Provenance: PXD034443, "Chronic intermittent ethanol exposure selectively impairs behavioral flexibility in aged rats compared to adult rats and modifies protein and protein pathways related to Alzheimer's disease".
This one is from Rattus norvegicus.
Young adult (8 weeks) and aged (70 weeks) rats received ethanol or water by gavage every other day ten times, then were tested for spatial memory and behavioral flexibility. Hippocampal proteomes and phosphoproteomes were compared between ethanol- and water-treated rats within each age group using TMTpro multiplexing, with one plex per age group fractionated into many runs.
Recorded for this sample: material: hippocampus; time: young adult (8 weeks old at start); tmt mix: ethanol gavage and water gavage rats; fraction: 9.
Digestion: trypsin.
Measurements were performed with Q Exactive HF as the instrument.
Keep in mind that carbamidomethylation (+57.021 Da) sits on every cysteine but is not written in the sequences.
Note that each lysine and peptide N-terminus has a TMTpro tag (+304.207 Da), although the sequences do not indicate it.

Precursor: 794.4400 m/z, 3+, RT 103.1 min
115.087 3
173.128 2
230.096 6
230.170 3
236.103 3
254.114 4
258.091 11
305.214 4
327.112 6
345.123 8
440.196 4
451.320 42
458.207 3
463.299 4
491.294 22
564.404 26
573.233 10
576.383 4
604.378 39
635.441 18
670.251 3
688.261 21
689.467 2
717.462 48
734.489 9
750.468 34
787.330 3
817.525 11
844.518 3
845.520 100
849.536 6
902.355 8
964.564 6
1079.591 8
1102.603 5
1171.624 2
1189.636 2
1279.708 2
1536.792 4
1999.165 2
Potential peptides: {"WILQPCSLDDVDALK": "99%"}
Molecular formula: C95[13C]14H175N21[15N]4O31S; Intensity explained: 91%; Backbone bonds with an ion: 13 of 14; Residues the ladder does not order: P5-C6
Peaks accounted for:
m/z 230.10: internal PC-CO
m/z 258.09: internal PC
m/z 305.21: cleaved tag
m/z 327.11: internal PCS-H2O
m/z 345.12: internal PCS
m/z 451.32: y1
m/z 458.21: internal PCSL
m/z 463.30: a1
m/z 491.29: b1
m/z 564.40: y2
m/z 573.23: internal PCSLD
m/z 576.38: a2
m/z 604.38: b2
m/z 635.44: y3
m/z 688.26: internal PCSLDD
m/z 689.47: a3
m/z 717.46: b3
m/z 750.47: y4
m/z 817.53: a4
m/z 845.52: b4
m/z 849.54: y5
m/z 964.56: y6
m/z 1079.59: y7
m/z 1102.60: b6
m/z 1171.62: b7-H2O
m/z 1189.64: b7
m/z 1279.71: y9
m/z 1536.79: y11